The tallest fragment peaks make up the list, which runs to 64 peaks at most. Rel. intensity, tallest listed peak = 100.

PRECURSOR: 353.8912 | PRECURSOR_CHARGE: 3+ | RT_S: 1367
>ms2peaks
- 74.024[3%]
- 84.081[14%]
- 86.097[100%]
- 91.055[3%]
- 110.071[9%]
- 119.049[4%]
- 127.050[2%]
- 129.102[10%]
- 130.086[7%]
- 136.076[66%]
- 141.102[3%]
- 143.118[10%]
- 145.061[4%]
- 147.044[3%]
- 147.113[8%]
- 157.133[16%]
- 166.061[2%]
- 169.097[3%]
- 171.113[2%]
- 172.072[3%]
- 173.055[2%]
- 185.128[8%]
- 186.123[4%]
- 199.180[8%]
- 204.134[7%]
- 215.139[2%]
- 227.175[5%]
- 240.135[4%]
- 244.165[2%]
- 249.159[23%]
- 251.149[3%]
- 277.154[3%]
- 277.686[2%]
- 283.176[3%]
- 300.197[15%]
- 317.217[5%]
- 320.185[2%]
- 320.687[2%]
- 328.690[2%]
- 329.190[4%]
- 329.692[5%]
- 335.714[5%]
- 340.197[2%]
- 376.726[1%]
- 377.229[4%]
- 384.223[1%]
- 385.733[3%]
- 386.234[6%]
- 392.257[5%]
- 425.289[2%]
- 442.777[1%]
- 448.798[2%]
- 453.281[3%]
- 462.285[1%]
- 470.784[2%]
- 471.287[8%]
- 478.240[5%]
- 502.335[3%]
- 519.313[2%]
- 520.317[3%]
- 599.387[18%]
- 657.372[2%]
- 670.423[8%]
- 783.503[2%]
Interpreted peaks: 84.081 (immonium K-NH3) | 86.097 (immonium L/I) | 129.102 (y1-H2O) | 130.086 (y1-NH3) | 136.076 (immonium Y) | 141.102 (int(AP-CO)) | 143.118 (int(GL-CO)) | 147.113 (y1) | 157.133 (int(LA-CO)) | 169.097 (int(AP)) | 171.113 (int(GL)) | 185.128 (int(LA)) | 199.180 (int(IL-CO)) | 227.175 (int(IL)) | 249.159 (a2) | 277.154 (b2) | 283.176 (int(PK[Carbamidomethyl])) | 300.197 (y5 2+) | 317.217 (y3) | 335.714 (y6 2+) | 340.197 (int(PK[Carbamidomethyl]G)) | 392.257 (y7 2+) | 448.798 (y8 2+) | 453.281 (int(PK[Carbamidomethyl]GL)) | 502.335 (y4) | 599.387 (y5) | 670.423 (y6) | 783.503 (y7)
Best match: YILAPK[Carbamidomethyl]GLK (prob. 55%) or YILAPK[Carbamidomethyl]GIK (prob. 15%)
Neutral mass: 1058.652 Da

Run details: Experimental condition: method: data-dependent acquisition. Proteins were proteolysed with trypsin. MS/MS fragmentation: HCD.